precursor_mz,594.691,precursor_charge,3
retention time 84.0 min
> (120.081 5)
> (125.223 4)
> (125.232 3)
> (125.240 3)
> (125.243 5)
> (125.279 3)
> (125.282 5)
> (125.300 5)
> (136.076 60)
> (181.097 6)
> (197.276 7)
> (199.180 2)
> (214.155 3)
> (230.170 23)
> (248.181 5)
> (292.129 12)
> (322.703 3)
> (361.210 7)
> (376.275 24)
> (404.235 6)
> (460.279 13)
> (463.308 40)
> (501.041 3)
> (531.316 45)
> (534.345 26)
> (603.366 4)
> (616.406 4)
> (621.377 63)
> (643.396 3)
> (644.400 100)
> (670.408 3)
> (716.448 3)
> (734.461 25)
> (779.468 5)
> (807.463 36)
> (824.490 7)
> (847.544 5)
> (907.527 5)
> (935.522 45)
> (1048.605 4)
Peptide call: [TMT6plex]-MVALYQILSASK[TMT6plex]
Confidence: 0.99
Modified residues: a TMT 6/10/11-plex tag on the N-terminus and a TMT 6/10/11-plex tag on K12; Calculated monoisotopic mass: 1781.0527 Da; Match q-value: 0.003; Taxon: Gadus morhua
Ions assigned:
- y1, 376.28
- y2, 463.31
- y3, 534.35
- y4, 621.38
- y5, 734.46
- y6, 847.54
- b1, 361.21
- b2, 460.28
- b3, 531.32
- b4, 644.40
- b5, 807.46
- b6, 935.52
- b7, 1048.61
- y4-H2O, 603.37
- y5-H2O, 716.45
- a4, 616.41
- a5, 779.47
- a6, 907.53
- YQ internal, 292.13
- immonium Y, 136.08
- tag ion, 230.17

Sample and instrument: Sample origin: Gadus morhua. Recorded for this sample: material: liver. The protein sample was treated with trypsin for digestion. Measured on Q Exactive (HCD).